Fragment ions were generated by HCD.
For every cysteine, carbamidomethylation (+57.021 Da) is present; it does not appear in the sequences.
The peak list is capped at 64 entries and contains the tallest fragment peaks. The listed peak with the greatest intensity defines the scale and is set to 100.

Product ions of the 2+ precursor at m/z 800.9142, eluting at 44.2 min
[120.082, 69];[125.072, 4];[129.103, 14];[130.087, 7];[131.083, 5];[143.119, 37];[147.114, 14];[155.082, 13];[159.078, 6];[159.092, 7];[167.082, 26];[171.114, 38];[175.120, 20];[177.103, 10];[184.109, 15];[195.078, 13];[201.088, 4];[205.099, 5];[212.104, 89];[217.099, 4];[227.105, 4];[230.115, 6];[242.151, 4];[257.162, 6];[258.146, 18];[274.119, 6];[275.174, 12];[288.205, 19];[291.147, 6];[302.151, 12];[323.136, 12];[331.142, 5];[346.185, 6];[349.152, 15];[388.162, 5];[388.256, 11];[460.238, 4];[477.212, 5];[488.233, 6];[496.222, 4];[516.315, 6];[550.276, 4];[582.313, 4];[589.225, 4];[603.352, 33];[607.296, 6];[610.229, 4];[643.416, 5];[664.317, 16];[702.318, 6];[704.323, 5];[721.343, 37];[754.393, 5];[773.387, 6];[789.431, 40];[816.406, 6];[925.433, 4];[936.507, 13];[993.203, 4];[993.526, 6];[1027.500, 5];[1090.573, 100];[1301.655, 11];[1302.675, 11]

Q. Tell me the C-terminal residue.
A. Lysine [K].

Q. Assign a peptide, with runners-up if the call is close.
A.
1. VAEPNPGFWSQLQK | very strong

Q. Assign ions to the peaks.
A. 1090.57 -> y9, 212.10 -> int. PN, 120.08 -> Imm-F, 789.43 -> y6, 171.11 -> b2, 143.12 -> a2, 603.35 -> y5, 258.15 -> y2-NH3, 184.11 -> int. PN-CO, 129.10 -> y1-H2O, 147.11 -> y1, 155.08 -> int. PG, 936.51 -> y7, 302.15 -> int. PGF, 275.17 -> y2, 388.26 -> y3, 1301.66 -> y11, 177.10 -> int. GF-CO, 130.09 -> y1-NH3, 159.09 -> Imm-W, 488.23 -> int. PGFW, 516.32 -> y4, 993.53 -> y8, 274.12 -> int. WS, 257.16 -> y2-H2O, 205.10 -> int. GF, 201.09 -> int. AE, 460.24 -> y7-NH3(2+), 242.15 -> int. QL, 227.11 -> int. EP

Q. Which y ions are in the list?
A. y1, y2, y3, y4, y5, y6, y7, y8, y9 and y11.

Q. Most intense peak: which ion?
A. You are looking at y9 at m/z 1090.573, which corresponds to the last 9 residues (PGFWSQLQK), charge 1+.

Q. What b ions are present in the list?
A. b2.